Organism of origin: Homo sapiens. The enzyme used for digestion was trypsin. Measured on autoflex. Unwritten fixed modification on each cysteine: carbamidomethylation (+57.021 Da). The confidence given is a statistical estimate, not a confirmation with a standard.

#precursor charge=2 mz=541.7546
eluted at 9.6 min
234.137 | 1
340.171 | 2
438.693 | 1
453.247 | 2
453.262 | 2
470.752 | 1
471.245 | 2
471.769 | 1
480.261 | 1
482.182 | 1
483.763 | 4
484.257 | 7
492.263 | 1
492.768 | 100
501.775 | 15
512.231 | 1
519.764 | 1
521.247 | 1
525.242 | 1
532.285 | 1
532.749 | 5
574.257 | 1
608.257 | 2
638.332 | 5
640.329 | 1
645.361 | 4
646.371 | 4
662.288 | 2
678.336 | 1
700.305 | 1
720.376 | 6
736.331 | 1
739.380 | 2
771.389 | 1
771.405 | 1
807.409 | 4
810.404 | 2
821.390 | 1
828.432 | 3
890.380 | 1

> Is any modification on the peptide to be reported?
Yes, as follows: phosphorylation on S4.

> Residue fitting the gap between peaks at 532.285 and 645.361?
Observed 113.076, residue mass 113.084, matched to leucine or isoleucine (L/I).

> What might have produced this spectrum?
1. RGGS(+79.97)LGQTAR, confident

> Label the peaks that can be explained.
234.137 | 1 unassigned
340.171 | 2 b4-H3PO4
438.693 | 1 unassigned
453.247 | 2 unassigned
453.262 | 2 b5-H3PO4
470.752 | 1 unassigned
471.245 | 2 unassigned
471.769 | 1 unassigned
480.261 | 1 unassigned
482.182 | 1 unassigned
483.763 | 4 unassigned
484.257 | 7 unassigned
492.263 | 1 unassigned
492.768 | 100 precursor-H3PO4(2+)
501.775 | 15 unassigned
512.231 | 1 unassigned
519.764 | 1 unassigned
521.247 | 1 unassigned
525.242 | 1 unassigned
532.285 | 1 y5
532.749 | 5 precursor-H2O(2+)
574.257 | 1 unassigned
608.257 | 2 b6
638.332 | 5 b7-H3PO4
640.329 | 1 unassigned
645.361 | 4 y6
646.371 | 4 unassigned
662.288 | 2 unassigned
678.336 | 1 unassigned
700.305 | 1 unassigned
720.376 | 6 unassigned
736.331 | 1 unassigned
739.380 | 2 b8-H3PO4
771.389 | 1 unassigned
771.405 | 1 y8-H3PO4
807.409 | 4 unassigned
810.404 | 2 unassigned
821.390 | 1 unassigned
828.432 | 3 y9-H3PO4
890.380 | 1 b9-H2O

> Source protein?
Leukotriene B4 receptor 1 (LTB4R, Q15722), residues 317 to 326.

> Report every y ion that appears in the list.
y5 and y6.

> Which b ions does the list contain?
b6.